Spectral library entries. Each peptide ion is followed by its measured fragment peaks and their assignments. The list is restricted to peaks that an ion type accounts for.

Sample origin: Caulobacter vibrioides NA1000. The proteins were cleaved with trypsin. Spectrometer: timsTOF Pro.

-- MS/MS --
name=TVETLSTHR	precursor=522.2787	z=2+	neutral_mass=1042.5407
  231.097/1 [internal-ET]
  295.149/2 [y2-NH3]
  307.172/2 [y5++]
  312.154/1 [b3-H2O]
  312.175/4 [y2]
  330.165/6 [b3]
  431.215/4 [b4]
  482.246/3 [y4-H2O]
  483.230/2 [y4-NH3]
  500.257/39 [y4]
  526.290/1 [b5-H2O]
  595.327/3 [y5-H2O]
  596.311/1 [y5-NH3]
  613.342/30 [y5]
  696.381/3 [y6-H2O]
  697.367/1 [y6-NH3]
  714.389/50 [y6]
  825.422/38 [y7-H2O]
  843.432/100 [y7]
  924.490/2 [y8-H2O]
  942.499/6 [y8]
  1043.549/16 [parent]
Probability: 99%

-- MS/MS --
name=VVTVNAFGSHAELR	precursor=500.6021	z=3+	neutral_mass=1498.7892
  288.201/13 [y2]
  385.197/10 [y7++]
  417.244/24 [y3]
  458.736/24 [y8++]
  488.284/11 [y4]
  494.252/12 [y9++]
  600.805/8 [y11++]
  608.310/11 [y5-NH3]
  625.342/61 [y5]
  642.826/10 [y12-NH3++]
  651.327/23 [y12++]
  700.859/8 [y13++]
  712.370/20 [y6]
  751.383/11 [y7-H2O]
  769.393/100 [y7]
  916.464/89 [y8]
  1101.544/71 [y10]
Probability: 99%